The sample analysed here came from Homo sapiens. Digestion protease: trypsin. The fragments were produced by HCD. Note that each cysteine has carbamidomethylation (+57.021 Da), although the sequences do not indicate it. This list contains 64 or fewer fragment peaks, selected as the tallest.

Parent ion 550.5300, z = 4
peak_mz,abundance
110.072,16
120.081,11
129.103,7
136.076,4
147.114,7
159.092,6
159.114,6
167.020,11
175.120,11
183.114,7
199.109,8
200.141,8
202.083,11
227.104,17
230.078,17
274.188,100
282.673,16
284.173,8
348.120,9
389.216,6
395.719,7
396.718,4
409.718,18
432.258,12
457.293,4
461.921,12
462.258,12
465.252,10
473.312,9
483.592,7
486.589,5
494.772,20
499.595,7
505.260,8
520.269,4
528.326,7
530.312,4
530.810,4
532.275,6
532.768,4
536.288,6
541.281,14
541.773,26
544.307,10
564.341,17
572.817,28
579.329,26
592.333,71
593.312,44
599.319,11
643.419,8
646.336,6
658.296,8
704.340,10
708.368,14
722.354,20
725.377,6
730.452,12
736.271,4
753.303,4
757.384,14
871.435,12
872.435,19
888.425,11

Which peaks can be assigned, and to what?
274.188	y2+
592.333	b5+
593.312	y5+
572.817	b11++
722.354	y6+
494.772	b9++
409.718	b7++
564.341	a5+
227.104	PE internal
110.072	H immonium
175.120	y1+
120.081	F immonium
544.307	b10++
704.340	y6-H2O+
199.109	PE-CO internal
536.288	y4+
389.216	y3+

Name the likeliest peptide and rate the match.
{"GIRQHPELGVGMTTEGFDVR": 0.99}

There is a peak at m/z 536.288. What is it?
m/z 536.288 = y4+; the last 4 residues (FDVR), charge 1+.

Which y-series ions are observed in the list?
y1, y2, y3, y4, y5 and y6.

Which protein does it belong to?
Intraflagellar transport protein 70A (IFT70A, Q86WT1), residues 218 to 237.

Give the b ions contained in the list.
b5, b7, b9, b10 and b11.